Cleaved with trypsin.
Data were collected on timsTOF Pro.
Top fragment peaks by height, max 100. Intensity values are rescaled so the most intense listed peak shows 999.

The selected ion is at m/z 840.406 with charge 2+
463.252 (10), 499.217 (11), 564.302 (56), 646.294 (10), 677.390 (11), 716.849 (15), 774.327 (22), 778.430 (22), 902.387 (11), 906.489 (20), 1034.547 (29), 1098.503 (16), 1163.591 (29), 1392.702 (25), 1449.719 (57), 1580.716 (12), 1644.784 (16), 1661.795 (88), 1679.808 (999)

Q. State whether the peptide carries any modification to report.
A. No, none to report.

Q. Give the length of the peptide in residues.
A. It contains 16 residues.

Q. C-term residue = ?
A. K = lysine.

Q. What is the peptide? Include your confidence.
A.
* TEGTQEQQTITTSAGK | 0.99

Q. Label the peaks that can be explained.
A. y5 at 463.252; y6 at 564.302; y7 at 677.390; y8 at 778.430; y9 at 906.489; y10 at 1034.547; y11 at 1163.591; y13 at 1392.702; y14 at 1449.719; b7 at 774.327; b8 at 902.387; y14-NH3++ at 716.849; b5-H2O at 499.217; b10-H2O at 1098.503; p at 1679.808

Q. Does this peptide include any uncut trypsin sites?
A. None were missed.